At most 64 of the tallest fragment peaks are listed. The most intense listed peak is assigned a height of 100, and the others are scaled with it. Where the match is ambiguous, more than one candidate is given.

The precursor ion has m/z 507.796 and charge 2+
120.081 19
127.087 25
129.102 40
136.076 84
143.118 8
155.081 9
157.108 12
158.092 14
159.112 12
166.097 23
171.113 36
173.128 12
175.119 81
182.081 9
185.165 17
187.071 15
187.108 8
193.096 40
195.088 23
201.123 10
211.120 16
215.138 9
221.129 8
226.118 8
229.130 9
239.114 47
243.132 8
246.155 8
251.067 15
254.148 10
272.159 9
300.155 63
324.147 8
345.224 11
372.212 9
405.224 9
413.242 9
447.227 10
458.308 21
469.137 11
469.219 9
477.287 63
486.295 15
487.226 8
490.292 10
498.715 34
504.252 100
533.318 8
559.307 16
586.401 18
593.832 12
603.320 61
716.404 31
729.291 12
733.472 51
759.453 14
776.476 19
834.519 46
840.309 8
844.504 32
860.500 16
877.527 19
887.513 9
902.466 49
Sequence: HTFK[+43.0058]IVAR
ID confidence: moderate
Next best: none in contention
Observed mass: 1013.577 Da
Fragment matches: 120.081 -> immonium F; 157.108 -> y1-H2O; 158.092 -> y1-NH3; 175.119 -> y1; 211.120 -> a2; 229.130 -> y2-NH3; 239.114 -> b2; 246.155 -> y2; 345.224 -> y3; 458.308 -> y4; 759.453 -> y6-NH3; 776.476 -> y6; 860.500 -> y7-NH3; 877.527 -> y7

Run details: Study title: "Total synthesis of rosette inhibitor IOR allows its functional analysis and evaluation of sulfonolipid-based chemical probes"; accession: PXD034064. For digestion, trypsin was used.